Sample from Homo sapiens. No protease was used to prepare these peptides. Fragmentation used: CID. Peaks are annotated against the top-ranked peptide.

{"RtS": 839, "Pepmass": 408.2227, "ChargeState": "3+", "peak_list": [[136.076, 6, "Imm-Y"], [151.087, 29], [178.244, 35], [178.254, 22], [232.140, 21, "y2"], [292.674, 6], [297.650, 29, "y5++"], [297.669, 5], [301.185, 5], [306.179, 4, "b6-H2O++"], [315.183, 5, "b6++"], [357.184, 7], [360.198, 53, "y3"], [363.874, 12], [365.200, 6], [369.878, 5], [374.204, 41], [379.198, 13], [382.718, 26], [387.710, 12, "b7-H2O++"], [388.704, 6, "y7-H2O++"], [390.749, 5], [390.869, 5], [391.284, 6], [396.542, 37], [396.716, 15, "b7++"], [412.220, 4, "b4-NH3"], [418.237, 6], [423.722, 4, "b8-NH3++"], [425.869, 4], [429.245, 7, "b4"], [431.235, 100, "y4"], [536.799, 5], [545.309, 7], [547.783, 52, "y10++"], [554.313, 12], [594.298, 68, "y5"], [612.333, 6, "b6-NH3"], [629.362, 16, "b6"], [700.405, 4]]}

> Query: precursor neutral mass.
1221.646 Da [(m/z − 1.00728) × 3].

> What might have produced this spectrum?
KGKDSLYAQGR 99%